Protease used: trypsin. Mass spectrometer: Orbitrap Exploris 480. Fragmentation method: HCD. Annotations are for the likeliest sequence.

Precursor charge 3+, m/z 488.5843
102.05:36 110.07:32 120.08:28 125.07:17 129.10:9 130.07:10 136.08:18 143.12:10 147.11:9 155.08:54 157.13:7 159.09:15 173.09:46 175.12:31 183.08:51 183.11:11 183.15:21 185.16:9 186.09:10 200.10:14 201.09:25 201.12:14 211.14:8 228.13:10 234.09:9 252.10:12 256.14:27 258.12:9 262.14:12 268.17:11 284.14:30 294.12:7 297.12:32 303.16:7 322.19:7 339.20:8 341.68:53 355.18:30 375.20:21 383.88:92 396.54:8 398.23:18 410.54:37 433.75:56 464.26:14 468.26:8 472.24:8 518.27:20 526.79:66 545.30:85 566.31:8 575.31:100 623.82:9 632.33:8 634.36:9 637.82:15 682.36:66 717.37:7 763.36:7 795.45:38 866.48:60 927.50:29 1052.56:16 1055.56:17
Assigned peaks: 175.12 (y(1)+ +R); 375.20 (y(3)+ +AE); 545.30 (y(5)+ +GI); 682.36 (y(6)+ +H); 341.68 (y(6)++); 795.45 (y(7)+ +L); 398.23 (y(7)++); 866.48 (y(8)+ +A); 433.75 (y(8)++); 1052.56 (y(9)+ +W); 526.79 (y(9)++); 575.31 (y(10)++ +P); 383.88 (y(10)+++); 632.33 (y(11)++ +N); 201.09 (b(2)+ +EA); 518.27 (y(9)-NH3++); 566.31 (y(10)-H2O++); 623.82 (y(11)-NH3++); 183.08 (b(2)-H2O+); 297.12 (b(3)-H2O+); 102.05 (a(1)+); 173.09 (a(2)+); 186.09 (int(AN)); 256.14 (int(PW-CO)); 258.12 (int(WA)); 284.14 (int(PW)); 322.19 (int(ALH)); 355.18 (int(PWA)); 468.26 (int(PWAL)); 110.07 (imm(H)); 159.09 (imm(W))
Proposed peptides:
* EANPWALHGIAER [firm]
Calculated mass: 1462.7317 Da | Bond coverage: 9 of 12 | Cleavage: one end was not made by the enzyme